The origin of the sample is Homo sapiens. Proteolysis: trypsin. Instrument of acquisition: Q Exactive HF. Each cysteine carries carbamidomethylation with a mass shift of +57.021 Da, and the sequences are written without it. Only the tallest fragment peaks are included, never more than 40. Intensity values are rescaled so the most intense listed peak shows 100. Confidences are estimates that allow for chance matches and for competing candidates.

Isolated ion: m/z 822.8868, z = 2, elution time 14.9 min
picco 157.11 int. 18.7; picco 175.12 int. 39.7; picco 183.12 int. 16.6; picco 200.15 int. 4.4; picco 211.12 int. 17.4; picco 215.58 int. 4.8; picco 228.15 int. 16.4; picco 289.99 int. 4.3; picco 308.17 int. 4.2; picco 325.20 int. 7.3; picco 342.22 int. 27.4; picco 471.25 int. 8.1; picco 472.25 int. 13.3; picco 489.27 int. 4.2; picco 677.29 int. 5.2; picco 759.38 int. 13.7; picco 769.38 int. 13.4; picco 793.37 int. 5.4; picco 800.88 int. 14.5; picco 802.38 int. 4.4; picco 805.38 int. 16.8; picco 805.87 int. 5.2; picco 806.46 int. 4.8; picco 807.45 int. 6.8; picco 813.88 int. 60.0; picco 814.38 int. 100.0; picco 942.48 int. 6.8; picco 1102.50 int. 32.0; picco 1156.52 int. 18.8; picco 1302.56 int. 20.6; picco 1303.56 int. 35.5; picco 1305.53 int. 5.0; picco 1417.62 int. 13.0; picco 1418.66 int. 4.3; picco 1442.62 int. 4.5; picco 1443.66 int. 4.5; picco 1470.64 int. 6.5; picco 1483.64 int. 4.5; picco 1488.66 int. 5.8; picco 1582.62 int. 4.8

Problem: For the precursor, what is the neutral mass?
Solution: Taking the proton mass 1.00728 off the m/z and then multiplying by 2 gives 1643.759 Da.

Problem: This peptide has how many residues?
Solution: Its length is 13 residues.

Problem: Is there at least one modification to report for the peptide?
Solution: Yes. Reportable: dioxidation on W4.

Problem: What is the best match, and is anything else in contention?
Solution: RAPW(diox)CHTTNSQVR, fairly high, 90%

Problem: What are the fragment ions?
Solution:
y1-H2O 157.11
y1 175.12
a2 200.15
b2-NH3 211.12
b2 228.15
b3-NH3 308.17
b3 325.20
y4-NH3 472.25
y4 489.27
b11-H2O^2+ 677.29
precursor-H2O^2+ 813.88
precursor-NH3^2+ 814.38
y8 942.48
y9 1102.50
b9 1156.52
y10-H2O 1302.56
y10-NH3 1303.56
y11 1417.62
b12 1470.64
y12 1488.66

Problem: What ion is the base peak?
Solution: The peak at m/z 814.38 is the ion precursor-NH3^2+, which here means the whole peptide after loss of ammonia.

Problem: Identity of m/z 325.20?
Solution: The ion b3 accounts for m/z 325.20: the first 3 residues (RAP), charge 1+.